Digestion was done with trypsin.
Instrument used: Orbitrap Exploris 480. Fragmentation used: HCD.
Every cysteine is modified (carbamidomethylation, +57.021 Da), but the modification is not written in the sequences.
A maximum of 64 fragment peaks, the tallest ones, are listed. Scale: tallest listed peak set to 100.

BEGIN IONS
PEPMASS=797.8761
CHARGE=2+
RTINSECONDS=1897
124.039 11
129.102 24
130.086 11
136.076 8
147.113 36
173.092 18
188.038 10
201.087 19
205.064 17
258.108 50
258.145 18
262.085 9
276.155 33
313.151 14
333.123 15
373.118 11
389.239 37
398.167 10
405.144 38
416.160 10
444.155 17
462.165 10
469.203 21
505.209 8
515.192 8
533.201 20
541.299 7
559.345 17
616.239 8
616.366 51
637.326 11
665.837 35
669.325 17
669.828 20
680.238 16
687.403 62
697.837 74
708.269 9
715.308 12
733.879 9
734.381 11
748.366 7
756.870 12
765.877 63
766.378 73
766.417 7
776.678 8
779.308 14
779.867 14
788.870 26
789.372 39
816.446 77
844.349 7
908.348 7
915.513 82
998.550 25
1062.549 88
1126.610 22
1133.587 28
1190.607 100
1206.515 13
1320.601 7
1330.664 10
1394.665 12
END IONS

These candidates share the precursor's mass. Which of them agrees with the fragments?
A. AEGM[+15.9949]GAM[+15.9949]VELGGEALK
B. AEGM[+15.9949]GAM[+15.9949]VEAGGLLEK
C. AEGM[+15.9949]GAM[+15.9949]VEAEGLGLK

B: AEGM[+15.9949]GAM[+15.9949]VEAGGLLEK. Matches (b and y ions) = 18 for A, 23 for B and 19 for C.

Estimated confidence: almost certain, 99%
Matched peaks: 129.102 is y1-H2O+, 130.086 is y1-NH3+, 147.113 is y1+, 173.092 is a2+, 201.087 is b2+, 205.064 is GM[+15.9949] internal, 258.108 is b3+, 258.145 is y2-H2O+, 262.085 is GM[+15.9949]G internal, 276.155 is y2+, 333.123 is GM[+15.9949]GA internal, 389.239 is y3+, 398.167 is b5-CH4SO+, 405.144 is b4+, 444.155 is b5-H2O+, 462.165 is b5+, 469.203 is b6-CH4SO+, 505.209 is a6+, 515.192 is b6-H2O+, 533.201 is b6+, 559.345 is y5+, 616.239 is b7-CH4SO+, 616.366 is y6+, 637.326 is y13-CH4SO++, 665.837 is y14-CH4SO++, 669.325 is y13++, 669.828 is y13++ iso1, 680.238 is b7+, 687.403 is y7+, 697.837 is y14++, 715.308 is b8-CH4SO+, 765.877 is prec-CH4SO++, 766.378 is prec-CH4SO++ iso1, 779.308 is b8+, 788.870 is prec-H2O++, 789.372 is prec-H2O++ iso1, 816.446 is y8+, 844.349 is b9-CH4SO+, 908.348 is b9+, 915.513 is y9+, 998.550 is y10-CH4SO+, 1062.549 is y10+, 1126.610 is y12-CH4SO+, 1133.587 is y11+, 1190.607 is y12+, 1206.515 is b13+, 1330.664 is y14-CH4SO+, 1394.665 is y14+